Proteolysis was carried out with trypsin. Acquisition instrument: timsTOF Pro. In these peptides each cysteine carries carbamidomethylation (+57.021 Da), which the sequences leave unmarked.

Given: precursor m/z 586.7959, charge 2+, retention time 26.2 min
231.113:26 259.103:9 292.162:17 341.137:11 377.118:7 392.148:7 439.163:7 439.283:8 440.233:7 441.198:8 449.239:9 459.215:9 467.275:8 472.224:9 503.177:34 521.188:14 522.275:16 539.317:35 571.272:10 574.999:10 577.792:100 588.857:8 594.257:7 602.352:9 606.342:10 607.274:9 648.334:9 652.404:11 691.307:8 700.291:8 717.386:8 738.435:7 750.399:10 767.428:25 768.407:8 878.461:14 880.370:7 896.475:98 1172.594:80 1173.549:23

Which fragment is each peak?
{"y4": 539.317, "y5 +I": 652.404, "y6 +D": 767.428, "y7 +E": 896.475, "y8(2+) +F": 522.275, "b4": 521.188, "y6-NH3": 750.399, "y7-H2O": 878.461, "y7-NH3(2+)": 440.233, "b4-H2O": 503.177, "b7-H2O": 880.370, "prec-H2O(2+)": 577.792, "internal FED": 392.148}

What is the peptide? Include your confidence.
EFEDITYKK
Assignment confidence: firm, 99%

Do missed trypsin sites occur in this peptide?
Cleavage did not occur after K8; the total is 1.